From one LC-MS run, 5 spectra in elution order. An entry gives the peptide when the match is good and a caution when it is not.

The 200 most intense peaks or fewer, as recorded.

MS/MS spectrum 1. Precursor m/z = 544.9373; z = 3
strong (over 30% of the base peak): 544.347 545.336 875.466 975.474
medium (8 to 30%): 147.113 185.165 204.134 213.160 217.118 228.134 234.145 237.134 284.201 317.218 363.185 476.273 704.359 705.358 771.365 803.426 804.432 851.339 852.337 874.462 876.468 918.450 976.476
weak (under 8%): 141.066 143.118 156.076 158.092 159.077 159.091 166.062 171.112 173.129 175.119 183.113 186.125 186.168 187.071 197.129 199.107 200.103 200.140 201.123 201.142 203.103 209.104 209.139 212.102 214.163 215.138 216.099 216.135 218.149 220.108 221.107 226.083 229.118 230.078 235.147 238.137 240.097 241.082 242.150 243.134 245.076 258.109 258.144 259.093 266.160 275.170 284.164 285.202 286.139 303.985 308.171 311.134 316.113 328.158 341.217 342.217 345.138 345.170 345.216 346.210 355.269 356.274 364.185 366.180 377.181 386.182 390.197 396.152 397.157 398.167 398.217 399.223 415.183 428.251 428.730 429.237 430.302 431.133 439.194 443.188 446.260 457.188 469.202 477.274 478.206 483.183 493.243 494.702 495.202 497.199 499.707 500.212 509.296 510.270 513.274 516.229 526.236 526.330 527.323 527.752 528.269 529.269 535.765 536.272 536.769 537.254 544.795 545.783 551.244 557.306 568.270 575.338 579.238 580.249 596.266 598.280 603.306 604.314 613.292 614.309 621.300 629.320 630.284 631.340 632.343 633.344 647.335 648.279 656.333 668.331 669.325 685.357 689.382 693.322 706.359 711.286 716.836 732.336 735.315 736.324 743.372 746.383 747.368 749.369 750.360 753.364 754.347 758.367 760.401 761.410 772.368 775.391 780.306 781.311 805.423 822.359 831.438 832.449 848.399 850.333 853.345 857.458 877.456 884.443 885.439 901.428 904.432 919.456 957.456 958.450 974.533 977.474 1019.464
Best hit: ERLEQDLQQM(ox)QAK, highly likely, 90%
Backbone bonds with an ion: 9 of 12
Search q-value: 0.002
Organism: Bos taurus
Matched peaks:
y1	147.113
y2-H2O	200.140
y2-NH3	201.123
y2-H2O+i	201.142
y2	218.149
y3	346.210
b6-H2O^2	377.181
b6^2	386.182
y4	493.243
b4-H2O	510.270
b4	528.269
b4+i	529.269
y5-CH4SO	557.306
y5	621.300
b5	656.333
y6-CH4SO	685.357
y6-NH3	732.336
y12-H2O^2	743.372
y6	749.369
b6-H2O	753.364
b6-NH3	754.347
b6	771.365
b6+i	772.368
b7	884.443
b7+i	885.439
Likely interfering peptide: IGDNNVIESK [z=2] - b2 171.112, y2 234.145, b3 286.139, y3 363.185, y4 476.273, y5 575.338, b6 613.292, y6 689.382, y7 803.426, y8 918.450, y9 975.474

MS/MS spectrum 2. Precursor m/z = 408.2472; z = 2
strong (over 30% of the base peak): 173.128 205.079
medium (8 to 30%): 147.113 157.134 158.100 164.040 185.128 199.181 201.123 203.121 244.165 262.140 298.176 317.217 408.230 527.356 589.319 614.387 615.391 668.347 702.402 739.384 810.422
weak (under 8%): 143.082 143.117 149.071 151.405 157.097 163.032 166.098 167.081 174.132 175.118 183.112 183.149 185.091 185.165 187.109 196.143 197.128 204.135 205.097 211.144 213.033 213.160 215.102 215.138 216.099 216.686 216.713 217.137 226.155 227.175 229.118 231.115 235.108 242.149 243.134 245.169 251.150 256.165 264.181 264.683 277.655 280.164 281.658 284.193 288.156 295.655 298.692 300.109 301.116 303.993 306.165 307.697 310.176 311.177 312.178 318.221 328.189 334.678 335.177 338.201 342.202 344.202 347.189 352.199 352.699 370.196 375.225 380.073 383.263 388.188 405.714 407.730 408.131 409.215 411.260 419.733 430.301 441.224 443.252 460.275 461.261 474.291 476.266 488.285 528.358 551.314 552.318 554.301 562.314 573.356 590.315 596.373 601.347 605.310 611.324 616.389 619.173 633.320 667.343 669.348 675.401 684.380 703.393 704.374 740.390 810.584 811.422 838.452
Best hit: ILDVLDK, about even, 60% / IIDVIDK, less likely, 30%
Matched peaks (first sequence):
y1	147.113
a2	199.181
b2	227.175
y2	262.140
b3	342.202
y3	375.225
y4	474.291
y5	589.319
y6	702.402
Likely interfering peptide: MVLAAAGGLEHR [z=3] - y1 175.118, b2 231.115, y2 312.178, b3 344.202, y3 441.224, y4 554.301, y5 611.324, y6 668.347, y7 739.384, y8 810.422

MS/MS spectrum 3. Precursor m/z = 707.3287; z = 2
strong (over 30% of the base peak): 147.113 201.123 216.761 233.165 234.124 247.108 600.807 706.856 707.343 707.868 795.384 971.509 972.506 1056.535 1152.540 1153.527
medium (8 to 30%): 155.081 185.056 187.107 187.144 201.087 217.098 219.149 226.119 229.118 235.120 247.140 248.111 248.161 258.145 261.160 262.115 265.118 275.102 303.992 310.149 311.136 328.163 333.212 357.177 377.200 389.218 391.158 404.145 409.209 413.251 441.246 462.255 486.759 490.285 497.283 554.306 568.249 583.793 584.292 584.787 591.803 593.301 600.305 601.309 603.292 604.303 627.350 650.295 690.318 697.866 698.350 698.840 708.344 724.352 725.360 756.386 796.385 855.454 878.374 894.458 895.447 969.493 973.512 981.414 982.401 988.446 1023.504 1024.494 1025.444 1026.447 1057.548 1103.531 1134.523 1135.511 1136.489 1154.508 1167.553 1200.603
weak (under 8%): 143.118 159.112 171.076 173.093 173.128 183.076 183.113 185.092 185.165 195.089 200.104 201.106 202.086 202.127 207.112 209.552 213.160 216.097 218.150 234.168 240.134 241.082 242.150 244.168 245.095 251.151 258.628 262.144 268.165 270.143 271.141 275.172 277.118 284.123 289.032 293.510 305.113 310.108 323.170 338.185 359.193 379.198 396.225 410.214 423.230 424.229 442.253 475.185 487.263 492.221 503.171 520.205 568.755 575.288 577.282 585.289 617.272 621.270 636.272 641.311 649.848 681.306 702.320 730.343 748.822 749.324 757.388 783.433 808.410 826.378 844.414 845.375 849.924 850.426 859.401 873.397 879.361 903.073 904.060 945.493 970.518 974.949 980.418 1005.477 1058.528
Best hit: FIQFEQEEDTK, highly likely, 90%
Backbone bonds with an ion: 7 of 10
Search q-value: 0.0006
Organism: Bos taurus
Matched peaks:
y1	147.113
a2	233.165
a2+i	234.168
y2	248.161
b2	261.160
y5^2	311.136
b3	389.218
y9-H2O^2	568.249
y9-H2O^2+i	568.755
y5	621.270
y6	749.324
y7	878.374
y8	1025.444
y8+i	1026.447

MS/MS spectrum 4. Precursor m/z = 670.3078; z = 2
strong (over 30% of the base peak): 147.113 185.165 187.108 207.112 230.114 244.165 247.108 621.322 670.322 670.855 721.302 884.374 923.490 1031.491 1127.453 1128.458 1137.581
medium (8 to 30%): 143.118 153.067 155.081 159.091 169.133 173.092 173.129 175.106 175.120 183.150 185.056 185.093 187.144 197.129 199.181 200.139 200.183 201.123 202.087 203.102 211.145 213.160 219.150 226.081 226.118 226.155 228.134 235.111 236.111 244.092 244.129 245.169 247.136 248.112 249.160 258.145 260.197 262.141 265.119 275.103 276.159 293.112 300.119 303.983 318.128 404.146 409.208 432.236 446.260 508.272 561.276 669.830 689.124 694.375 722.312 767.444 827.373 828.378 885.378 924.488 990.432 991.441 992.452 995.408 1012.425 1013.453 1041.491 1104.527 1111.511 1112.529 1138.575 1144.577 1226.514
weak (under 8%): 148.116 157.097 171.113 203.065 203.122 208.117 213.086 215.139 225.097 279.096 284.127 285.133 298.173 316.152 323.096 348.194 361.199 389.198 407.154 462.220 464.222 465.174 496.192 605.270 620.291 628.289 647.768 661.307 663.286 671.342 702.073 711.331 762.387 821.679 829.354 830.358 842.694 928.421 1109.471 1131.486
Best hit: LVDQYC(cam)EAWR, almost certain, 99%
Backbone bonds with an ion: 9 of 9
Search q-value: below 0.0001
Organism: Bos taurus
Matched peaks:
immonium W	159.091
y1	175.120
a2	185.165
b2	213.160
y2	361.199
DQY internal	407.154
y3	432.236
y4	561.276
precursor-H2O^2	661.307
y5	721.302
y6	884.374
y6+i	885.378
y7-NH3	995.408
y7	1012.425
y8	1127.453
y8+i	1128.458
y9	1226.514
Likely interfering peptide: TTDVTQTFGIEK [z=2] - y1 147.113, b2 203.102, b3 318.128, y4 446.260, y6 694.375, y10 1137.581

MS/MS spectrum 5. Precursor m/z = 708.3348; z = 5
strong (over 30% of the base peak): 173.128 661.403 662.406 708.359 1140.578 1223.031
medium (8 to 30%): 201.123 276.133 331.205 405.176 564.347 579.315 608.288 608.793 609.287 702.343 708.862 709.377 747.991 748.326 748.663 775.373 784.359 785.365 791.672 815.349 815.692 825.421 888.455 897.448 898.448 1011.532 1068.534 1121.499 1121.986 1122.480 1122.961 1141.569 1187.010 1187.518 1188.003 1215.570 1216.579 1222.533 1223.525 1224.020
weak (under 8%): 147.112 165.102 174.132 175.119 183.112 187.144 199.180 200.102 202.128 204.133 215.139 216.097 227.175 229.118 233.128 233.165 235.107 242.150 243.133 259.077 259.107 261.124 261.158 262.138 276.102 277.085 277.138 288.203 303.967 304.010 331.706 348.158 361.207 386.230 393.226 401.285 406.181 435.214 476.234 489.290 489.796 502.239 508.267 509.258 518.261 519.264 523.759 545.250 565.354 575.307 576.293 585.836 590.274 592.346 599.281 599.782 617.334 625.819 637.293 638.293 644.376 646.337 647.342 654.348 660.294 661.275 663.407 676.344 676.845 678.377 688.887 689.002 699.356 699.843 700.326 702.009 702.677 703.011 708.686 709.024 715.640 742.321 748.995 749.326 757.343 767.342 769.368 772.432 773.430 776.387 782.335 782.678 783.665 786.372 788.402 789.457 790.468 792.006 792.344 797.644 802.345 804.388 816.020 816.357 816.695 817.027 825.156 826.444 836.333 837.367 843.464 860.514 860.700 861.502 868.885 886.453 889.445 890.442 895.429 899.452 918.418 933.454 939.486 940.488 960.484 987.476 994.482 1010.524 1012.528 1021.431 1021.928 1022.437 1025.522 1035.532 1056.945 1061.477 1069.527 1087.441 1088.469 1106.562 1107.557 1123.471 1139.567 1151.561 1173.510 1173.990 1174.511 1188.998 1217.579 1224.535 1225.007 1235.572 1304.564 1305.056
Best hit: VTMDDFLTAHHEMGHIQYDMAYAAQPYLLR, highly likely, 90%
Backbone bonds with an ion: 12 of 29
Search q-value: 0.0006
Organism: Bos taurus
Matched peaks:
a2	173.128
a2+i	174.132
y1	175.119
b2-H2O	183.112
b2	201.123
b2+i	202.128
y2	288.203
y5^2	331.205
y5^2+i	331.706
y3	401.285
y4	564.347
y4+i	565.354
y5-NH3	644.376
y5	661.403
y5+i	662.406
y5+2i	663.407
b19^3	747.991
b19^3+i	748.326
b19^3+2i	748.663
b19^3+3i	748.995
y6-NH3	772.432
y6-NH3+i	773.430
y6	789.457
b20^3	791.672
b20^3+i	792.006
b20^3+2i	792.344
b21^3	815.349
y7-NH3	843.464
y7	860.514
b16^2	918.418
b19^2	1121.499
b20^2	1187.010
b20^2+i	1187.518
b21^2	1222.533
b21^2+i	1223.031
b21^2+2i	1223.525
b21^2+3i	1224.020
Likely interfering peptide: FQELIFEDFAR [z=2] - b2 276.133, y3 393.226, b3 405.176, b4 518.261, y5 637.293, y6 784.359, y7 897.448, y8 1010.524, y9 1139.567

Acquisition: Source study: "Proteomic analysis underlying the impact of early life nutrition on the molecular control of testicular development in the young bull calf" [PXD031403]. The sample originates from Bos taurus. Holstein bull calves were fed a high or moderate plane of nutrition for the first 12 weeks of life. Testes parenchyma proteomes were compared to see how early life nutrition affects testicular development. The sample: material: testes parenchyma. The enzyme used for digestion was trypsin. Tandem mass spectra were obtained on Q Exactive by means of HCD fragmentation.